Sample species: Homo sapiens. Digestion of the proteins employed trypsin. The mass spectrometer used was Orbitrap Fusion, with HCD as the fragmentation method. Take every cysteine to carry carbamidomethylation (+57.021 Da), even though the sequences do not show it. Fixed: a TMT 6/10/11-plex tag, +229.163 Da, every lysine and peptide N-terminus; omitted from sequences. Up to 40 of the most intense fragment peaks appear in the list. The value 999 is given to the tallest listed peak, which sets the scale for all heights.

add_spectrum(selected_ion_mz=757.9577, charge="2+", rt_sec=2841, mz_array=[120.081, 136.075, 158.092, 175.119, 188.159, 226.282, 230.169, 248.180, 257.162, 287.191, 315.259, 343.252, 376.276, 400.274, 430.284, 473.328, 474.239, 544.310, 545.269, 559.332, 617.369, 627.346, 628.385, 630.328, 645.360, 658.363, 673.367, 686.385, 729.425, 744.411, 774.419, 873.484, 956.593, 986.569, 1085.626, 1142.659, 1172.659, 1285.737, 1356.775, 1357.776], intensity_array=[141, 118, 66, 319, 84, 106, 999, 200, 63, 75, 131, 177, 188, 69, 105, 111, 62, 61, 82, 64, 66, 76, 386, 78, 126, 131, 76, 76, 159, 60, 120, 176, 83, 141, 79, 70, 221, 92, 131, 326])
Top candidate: LSENTVIVGVVR (0.99)
PTMs: only the fixed ones; Chemical formula: C64[13C]4H120N17[15N]O20; Precursor error: -1.5 ppm; Explained intensity: 49%; Cleavages seen: 10 of 11; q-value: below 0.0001; Protein match: High affinity cAMP-specific and IBMX-insensitive 3',5'-cyclic phosphodiesterase 8A (PDE8A, O60658); Protein positions: 152-163; Precursor neutral mass: 1513.901 Da; Order not fixed by the main ion series: none
What each peak is: y1-NH3 (158.092), y1 (175.119), intact tag (230.169), y2-NH3 (257.162), a1 (315.259), b1 (343.252), b2 (430.284), b3 (559.332), b4 (673.367), b5 (774.419), b6 (873.484), y9 (956.593), b7 (986.569), b8 (1085.626), b9 (1142.659), y11 (1172.659)